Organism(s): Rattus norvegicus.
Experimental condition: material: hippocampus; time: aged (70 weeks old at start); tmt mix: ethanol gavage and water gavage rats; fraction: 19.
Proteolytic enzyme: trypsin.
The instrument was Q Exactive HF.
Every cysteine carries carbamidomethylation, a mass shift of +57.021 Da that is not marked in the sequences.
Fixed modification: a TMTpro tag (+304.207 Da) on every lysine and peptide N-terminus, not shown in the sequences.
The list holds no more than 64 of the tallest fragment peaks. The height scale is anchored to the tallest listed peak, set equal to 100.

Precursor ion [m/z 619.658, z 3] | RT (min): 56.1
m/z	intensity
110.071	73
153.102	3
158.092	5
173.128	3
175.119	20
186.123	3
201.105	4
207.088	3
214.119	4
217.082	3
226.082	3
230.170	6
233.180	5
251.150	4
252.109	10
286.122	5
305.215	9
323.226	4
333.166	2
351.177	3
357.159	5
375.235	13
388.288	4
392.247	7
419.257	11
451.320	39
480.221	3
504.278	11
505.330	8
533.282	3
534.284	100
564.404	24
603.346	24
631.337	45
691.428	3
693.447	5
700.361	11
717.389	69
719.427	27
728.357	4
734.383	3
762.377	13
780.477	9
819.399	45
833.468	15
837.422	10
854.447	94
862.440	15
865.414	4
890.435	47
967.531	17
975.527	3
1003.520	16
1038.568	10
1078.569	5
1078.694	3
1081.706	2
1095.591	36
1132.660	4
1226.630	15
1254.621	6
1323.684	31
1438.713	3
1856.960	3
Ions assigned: imm. H 110.071 | y1-NH3 158.092 | y1 175.119 | int(NV-CO) 186.123 | int(NV) 214.119 | int(ES) 217.082 | int(IH) 251.150 | int(HN) 252.109 | int(PMG) 286.122 | intact tag 305.215 | int(HNV) 351.177 | int(PMGA) 357.159 | y3 375.235 | b1 419.257 | int(HNVE) 480.221 | y4 504.278 | b2 534.284 | y5 603.346 | b3 631.337 | y6-NH3 700.361 | y6 717.389 | a4 734.383 | b4 762.377 | b5 819.399 | y7-NH3 837.422 | y7 854.447 | a6 862.440 | b6 890.435 | y8 967.531 | a7 975.527 | b7 1003.520 | y9 1038.568 | y10-NH3 1078.569 | y10 1095.591 | y11 1226.630 | b9 1254.621 | y12 1323.684 | y13 1438.713 | prec 1856.960
Call: NDPMGAIHNVESLR, probability 99%
Calculated mass: 1855.9535 Da | Bonds covered: 12 of 13 | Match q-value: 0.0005 | Protein's organism: Rattus norvegicus
Probable co-eluting peptide: SLDVNQDSELK (3+), giving y1 451.320 | b2 505.330 | y2 564.404 | y3 693.447 | b4 719.427 | y4 780.477 | b5 833.468